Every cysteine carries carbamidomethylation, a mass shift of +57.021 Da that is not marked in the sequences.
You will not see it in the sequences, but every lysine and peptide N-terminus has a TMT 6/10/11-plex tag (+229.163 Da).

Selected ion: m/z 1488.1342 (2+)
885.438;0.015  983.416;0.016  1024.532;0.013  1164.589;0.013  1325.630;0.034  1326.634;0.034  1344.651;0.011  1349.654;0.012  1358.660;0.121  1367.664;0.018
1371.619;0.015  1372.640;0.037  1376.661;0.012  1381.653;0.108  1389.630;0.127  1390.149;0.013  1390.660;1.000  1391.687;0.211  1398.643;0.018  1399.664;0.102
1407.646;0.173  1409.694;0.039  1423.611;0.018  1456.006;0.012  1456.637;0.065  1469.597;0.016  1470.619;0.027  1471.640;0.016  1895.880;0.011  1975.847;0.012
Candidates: {"SNS[Phospho]RNDEM[Oxidation]LDPEAS[Phospho]FWGEEK": "outside chance, 30%", "S[Phospho]NSRNDEM[Oxidation]LDPEAS[Phospho]FWGEEK": "outside chance, 30%"}
Measured neutral mass: 2974.254 Da
Identified fragments (best match): b6-H3PO4 (885.438), b6 (983.416), y6 (1024.532), y8-H3PO4 (1164.589), b10-H3PO4 (1389.630), y10-H3PO4 (1390.660), b10-CH4SO (1423.611), b10-H2O (1469.597), y10-NH3 (1471.640), y14-NH3 (1975.847)

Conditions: The sample material stems from Plasmodium falciparum 3D7. Saponin-lysed schizont pellets, urea lysis, LysC/trypsin digestion, TMT10plex labelling and pooling, SMOAC (TiO2 then Fe-NTA) phosphopeptide enrichment, basic reversed-phase fractionation; Orbitrap Eclipse with HCD MS2 or SPS-MS3 acquisition. Proteins were cut into peptides with trypsin. The instrument in this experiment was Orbitrap Eclipse; ions were fragmented by CID.